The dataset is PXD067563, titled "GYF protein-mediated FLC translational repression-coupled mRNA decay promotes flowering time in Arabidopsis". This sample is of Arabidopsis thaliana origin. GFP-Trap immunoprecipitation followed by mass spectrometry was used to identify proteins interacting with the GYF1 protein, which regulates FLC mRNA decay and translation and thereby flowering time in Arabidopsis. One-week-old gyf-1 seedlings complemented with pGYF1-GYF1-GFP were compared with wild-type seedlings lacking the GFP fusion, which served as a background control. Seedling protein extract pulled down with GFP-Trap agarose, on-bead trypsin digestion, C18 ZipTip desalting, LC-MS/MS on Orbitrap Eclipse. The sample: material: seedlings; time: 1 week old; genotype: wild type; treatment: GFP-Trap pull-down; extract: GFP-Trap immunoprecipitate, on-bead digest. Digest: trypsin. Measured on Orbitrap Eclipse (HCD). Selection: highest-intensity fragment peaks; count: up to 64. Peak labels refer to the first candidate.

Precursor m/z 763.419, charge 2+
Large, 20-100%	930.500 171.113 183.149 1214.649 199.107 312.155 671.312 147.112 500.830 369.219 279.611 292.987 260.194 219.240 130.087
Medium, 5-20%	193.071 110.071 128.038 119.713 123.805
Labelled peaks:
147.112  y1 +K
260.194  y2 +I
930.500  y8
1214.649  y11 +GNL
199.107  b2 +TP
369.219  b4 +IG
130.087  y1-NH3
171.113  a2
312.155  internal PVD
671.312  internal PVDVEM
Leading candidate: TPIGNLPVDVEMIK, strong, 90%
Elemental formula: C68H116N16O21S; Theoretical neutral mass: 1524.8222 Da; Share of listed intensity explained: 64%; Bond coverage: 6 of 13; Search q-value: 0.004; Neutral mass: 1524.823 Da; Residues the ladder does not order: T1-P2, N5-L6, P7-M12